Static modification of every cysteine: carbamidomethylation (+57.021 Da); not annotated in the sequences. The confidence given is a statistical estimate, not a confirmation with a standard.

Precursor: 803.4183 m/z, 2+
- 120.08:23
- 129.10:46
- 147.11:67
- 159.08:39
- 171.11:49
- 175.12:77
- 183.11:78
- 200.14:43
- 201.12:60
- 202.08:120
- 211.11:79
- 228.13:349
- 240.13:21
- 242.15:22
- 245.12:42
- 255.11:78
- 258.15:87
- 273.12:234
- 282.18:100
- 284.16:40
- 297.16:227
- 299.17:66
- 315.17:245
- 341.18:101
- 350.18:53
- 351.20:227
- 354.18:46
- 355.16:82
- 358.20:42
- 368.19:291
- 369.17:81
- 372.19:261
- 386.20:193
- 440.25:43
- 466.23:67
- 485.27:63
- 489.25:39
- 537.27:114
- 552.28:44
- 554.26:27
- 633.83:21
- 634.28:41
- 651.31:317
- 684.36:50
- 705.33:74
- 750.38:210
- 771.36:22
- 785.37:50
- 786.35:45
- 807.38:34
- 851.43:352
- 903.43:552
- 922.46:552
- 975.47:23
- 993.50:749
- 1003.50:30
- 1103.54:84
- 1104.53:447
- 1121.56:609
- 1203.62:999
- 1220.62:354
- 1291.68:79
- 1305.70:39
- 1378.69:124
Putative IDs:
1. INSAVQAATVNADGFK 99%
Precursor mass error: +3.9 ppm
Backbone bonds with an ion: 13 of 15
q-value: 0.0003
Protein's organism: Sordaria macrospora
Residues whose order the peaks leave open: I1-N2, G14-F15
Peak labels: 147.11 = y1 | 351.20 = y3 | 466.23 = y4 | 537.27 = y5 | 651.31 = y6 | 750.38 = y7 | 851.43 = y8 | 922.46 = y9 | 993.50 = y10 | 1121.56 = y11 | 1220.62 = y12 | 1291.68 = y13 | 1378.69 = y14 | 228.13 = b2 | 315.17 = b3 | 386.20 = b4 | 485.27 = b5 | 684.36 = b7 | 129.10 = y1-H2O | 634.28 = y6-NH3 | 1103.54 = y11-H2O | 1104.53 = y11-NH3 | 552.28 = y11-H2O 2+ | 211.11 = b2-NH3 | 297.16 = b3-H2O | 368.19 = b4-H2O | 369.17 = b4-NH3 | 200.14 = a2 | 159.08 = internal SA | 171.11 = internal AV | 183.11 = internal TV-H2O | 201.12 = internal TV | 202.08 = internal NS | 240.13 = internal SAV-H2O | 255.11 = internal NSA-H2O | 258.15 = internal SAV | 273.12 = internal NSA | 299.17 = internal AVQ | 372.19 = internal NSAV | 120.08 = Imm-F

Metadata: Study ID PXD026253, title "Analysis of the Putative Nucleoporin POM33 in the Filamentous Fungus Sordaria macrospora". Species: Sordaria macrospora. Sample conditions: material: mycelium; medium: biomalt maize medium (BMM), liquid; time: 3 days growth; extract: anti-TagRFP-T pulldown, in-gel tryptic digest. Digestion was done with trypsin. The mass spectrometer used for acquisition was Q Exactive HF. Fragments with a clear isotope pattern were recalculated as singly charged ions.